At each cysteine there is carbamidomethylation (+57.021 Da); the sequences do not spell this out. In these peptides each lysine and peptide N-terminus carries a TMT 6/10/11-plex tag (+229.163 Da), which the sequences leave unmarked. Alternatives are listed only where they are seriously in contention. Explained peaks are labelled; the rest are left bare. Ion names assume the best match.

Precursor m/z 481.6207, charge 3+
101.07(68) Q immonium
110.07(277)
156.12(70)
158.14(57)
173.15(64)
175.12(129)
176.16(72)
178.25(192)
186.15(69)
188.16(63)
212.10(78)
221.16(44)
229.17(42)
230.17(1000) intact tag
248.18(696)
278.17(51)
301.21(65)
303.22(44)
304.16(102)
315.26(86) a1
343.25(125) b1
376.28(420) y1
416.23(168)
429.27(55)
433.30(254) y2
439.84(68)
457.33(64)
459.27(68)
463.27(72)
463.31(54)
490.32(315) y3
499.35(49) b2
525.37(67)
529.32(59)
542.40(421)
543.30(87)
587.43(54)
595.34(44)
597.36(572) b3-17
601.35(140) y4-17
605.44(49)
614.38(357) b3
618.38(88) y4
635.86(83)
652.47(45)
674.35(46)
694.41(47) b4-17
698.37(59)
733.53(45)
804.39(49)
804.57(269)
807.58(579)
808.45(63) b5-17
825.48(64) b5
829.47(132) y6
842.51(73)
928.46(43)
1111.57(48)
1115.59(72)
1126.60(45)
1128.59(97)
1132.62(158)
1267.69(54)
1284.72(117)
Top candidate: IRDPNQGGK
ID confidence: almost certain
Also possible: none
Modified residues: only the fixed ones
Calculated mass: 1441.8407 Da
Precursor error: -0.3 ppm
Bonds covered: 7 of 8

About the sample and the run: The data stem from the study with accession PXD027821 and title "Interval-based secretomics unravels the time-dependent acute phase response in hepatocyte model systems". Sample species: Homo sapiens. Sample conditions: material: secretome (cell culture supernatant). Cleaved with trypsin. Source instrument: Q Exactive.